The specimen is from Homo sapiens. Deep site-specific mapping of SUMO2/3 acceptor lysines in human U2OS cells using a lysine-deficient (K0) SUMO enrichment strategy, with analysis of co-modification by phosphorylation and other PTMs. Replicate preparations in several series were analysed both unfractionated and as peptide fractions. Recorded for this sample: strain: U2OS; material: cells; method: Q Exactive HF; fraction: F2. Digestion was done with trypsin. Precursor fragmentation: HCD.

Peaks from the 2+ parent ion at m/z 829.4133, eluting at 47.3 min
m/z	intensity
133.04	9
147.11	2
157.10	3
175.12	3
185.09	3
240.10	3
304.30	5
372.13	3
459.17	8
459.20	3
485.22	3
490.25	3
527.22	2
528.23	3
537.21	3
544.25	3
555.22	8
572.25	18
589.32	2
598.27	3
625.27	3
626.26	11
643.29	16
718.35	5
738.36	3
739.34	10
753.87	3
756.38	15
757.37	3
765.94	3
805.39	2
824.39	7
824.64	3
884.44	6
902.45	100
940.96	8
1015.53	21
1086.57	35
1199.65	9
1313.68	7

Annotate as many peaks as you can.
y1 147.11 | y4 490.25 | y5 589.32 | y7 805.39 | y8 902.45 | y9 1015.53 | y10 1086.57 | y11 1199.65 | y12 1313.68 | b2 185.09 | b4 459.17 | b5 572.25 | b6 643.29 | b7 756.38 | y8-H2O 884.44 | b5-NH3 555.22 | b6-H2O 625.27 | b6-NH3 626.26 | b7-H2O 738.36 | b7-NH3 739.34 | a2 157.10 | a5 544.25 | PC(cam)N internal 372.13 | C(cam)NLA internal 459.20 | PC(cam)NL internal 485.22 | PSEVD internal 528.23 | imm(C(cam)) 133.04

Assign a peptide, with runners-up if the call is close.
SPC(cam)NLAIPSEVDVEK
Confidence in the match: 0.99
Alternative assignments: n/a

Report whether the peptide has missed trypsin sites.
Missed sites: 0.